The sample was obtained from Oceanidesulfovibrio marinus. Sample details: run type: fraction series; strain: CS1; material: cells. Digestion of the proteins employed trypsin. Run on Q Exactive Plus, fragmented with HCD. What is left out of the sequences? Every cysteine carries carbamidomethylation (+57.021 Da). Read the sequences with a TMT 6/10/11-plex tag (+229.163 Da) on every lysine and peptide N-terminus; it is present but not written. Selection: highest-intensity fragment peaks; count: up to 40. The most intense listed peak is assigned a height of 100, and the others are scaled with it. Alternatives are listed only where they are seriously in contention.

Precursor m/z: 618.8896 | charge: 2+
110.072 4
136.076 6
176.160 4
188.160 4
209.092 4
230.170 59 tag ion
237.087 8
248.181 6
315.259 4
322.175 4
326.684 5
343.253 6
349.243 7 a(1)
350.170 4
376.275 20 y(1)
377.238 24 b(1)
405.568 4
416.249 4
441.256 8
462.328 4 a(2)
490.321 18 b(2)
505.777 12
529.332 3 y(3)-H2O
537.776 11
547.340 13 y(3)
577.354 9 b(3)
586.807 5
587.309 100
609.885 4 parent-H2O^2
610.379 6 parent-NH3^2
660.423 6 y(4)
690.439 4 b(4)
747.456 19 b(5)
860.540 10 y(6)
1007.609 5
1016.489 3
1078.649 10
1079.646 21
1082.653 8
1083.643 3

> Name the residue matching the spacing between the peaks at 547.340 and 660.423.
The peaks are 113.083 apart, matching leucine or isoleucine (L/I) with residue mass 113.084.

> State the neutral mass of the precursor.
A neutral mass of 1235.765 Da follows from (m/z − 1.00728) × 2.

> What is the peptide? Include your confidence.
FISLGNK (confidence 99%)

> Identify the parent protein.
CoA-binding protein (E8L03_07870, A0ABX6NE19), residues 186 to 192 (other genes whose proteins hold it: 1).

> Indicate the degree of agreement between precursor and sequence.
That is an error of +0.2 ppm, since the calculated m/z is 618.8895.

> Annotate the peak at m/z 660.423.
Ion: y(4). m/z: 660.423. Corresponds to the last 4 residues (LGNK), charge 1+.

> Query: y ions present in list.
y1, y3, y4 and y6.